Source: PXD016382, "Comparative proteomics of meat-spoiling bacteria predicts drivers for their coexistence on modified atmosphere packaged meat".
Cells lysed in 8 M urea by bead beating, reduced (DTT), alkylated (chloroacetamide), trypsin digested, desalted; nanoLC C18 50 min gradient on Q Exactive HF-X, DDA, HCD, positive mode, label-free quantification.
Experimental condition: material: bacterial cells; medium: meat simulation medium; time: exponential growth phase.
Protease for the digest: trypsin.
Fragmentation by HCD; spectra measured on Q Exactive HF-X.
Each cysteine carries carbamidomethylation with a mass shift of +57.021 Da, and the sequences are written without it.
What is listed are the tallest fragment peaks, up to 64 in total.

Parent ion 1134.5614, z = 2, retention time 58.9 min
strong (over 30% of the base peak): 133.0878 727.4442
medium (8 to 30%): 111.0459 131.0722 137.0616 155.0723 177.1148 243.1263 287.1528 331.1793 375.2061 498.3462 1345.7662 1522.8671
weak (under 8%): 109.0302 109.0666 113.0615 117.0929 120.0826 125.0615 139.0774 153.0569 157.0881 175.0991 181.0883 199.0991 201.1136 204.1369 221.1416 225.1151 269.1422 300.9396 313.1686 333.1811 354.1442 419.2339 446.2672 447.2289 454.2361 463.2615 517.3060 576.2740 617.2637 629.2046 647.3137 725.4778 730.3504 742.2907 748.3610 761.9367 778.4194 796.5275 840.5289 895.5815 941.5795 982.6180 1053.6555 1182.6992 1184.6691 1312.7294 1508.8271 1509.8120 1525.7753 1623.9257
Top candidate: ENQCDLYYEASVAGGIPILR
Est. probability: 90%
PTMs: only the fixed ones; Molecular formula: C99H154N26O33S; Precursor error: +8.4 ppm; Share of listed intensity explained: 12%; Neutral mass: 2267.108 Da; Stretches of unproven order: E1-L6, V12-A13, G14-I16, P17-R20
Annotated peaks: 354.1442 [b3-H2O], 498.3462 [y4], 629.2046 [b5-H2O], 725.4778 [y7], 742.2907 [b6-H2O], 895.5815 [y9], 982.6180 [y10], 1053.6555 [y11], 1182.6992 [y12], 1345.7662 [y13], 1508.8271 [y14]